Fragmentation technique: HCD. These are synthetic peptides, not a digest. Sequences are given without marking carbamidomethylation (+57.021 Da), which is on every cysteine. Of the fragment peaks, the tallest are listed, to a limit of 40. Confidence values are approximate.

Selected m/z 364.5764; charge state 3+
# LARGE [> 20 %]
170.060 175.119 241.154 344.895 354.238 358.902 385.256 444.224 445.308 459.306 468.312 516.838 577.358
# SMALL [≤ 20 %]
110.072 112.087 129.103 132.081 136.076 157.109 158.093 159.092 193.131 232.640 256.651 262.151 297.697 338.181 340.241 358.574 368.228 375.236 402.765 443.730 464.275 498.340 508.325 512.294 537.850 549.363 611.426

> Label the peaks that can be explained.
175.119  y1 +R
385.256  y3 +PL
193.131  y3++
498.340  y4 +L
611.426  y5 +L
468.312  y8++ +PAR
241.154  b4++
297.697  b5++ +L
354.238  b6++ +L
402.765  b7++ +P
459.306  b8++ +L
157.109  y1-H2O
158.093  y1-NH3
368.228  y3-NH3
464.275  b4-NH3
232.640  b4-NH3++
577.358  b5-NH3
358.574  precursor-H2O+++
358.902  precursor-NH3+++
112.087  Imm-R-NH3

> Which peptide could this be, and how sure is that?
{"RPARLLPLR": "99%"}

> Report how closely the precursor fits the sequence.
Since the calculated m/z is 364.5769, the error works out to -1.2 ppm.

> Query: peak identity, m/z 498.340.
The signal at m/z 498.340 corresponds to y4, namely the last 4 residues (LPLR), charge 1+.

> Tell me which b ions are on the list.
b4, b5, b6, b7 and b8.

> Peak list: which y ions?
y1, y3, y4, y5 and y8.